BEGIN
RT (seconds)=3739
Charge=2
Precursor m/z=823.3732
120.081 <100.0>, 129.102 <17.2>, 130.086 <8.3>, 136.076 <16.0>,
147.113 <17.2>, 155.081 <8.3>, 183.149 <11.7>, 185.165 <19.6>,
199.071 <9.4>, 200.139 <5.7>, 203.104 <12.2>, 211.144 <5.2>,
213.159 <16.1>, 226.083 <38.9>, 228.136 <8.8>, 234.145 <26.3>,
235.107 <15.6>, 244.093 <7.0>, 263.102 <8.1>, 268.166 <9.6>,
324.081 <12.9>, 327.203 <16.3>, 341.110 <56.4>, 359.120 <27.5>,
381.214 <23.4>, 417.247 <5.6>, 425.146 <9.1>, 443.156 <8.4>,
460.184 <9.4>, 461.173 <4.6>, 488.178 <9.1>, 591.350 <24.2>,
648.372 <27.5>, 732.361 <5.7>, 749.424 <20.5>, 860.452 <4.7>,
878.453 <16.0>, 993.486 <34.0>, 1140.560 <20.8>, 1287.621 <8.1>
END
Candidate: ENDFFDETGPLFSK
Confidence: 99%
Mods: none | Chemical formula: C75H104N16O26 | Precursor error: +0.7 ppm | From protein: Oligoendopeptidase F (TPE_0617, S5ZYI4) | Measured neutral mass: 1644.732 Da
Peak assignments: immonium F at 120.081, y1-H2O at 129.102, y1-NH3 at 130.086, y1 at 147.113, int GP at 155.081, int PL-CO at 183.149, int PL at 211.144, b2-H2O at 226.083, y2 at 234.145, int FS at 235.107, b2 at 244.093, int DF at 263.102, int GPL at 268.166, b3-H2O at 341.110, b3 at 359.120, y3 at 381.214, b4-H2O at 488.178, y5 at 591.350, y6 at 648.372, y7 at 749.424, y8-H2O at 860.452, y9 at 993.486, y10 at 1140.560, y11 at 1287.621

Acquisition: Recorded for this sample: organism: Treponema pedis; material: cell pellet. The protein sample was treated with trypsin for digestion. These spectra were measured on Q Exactive.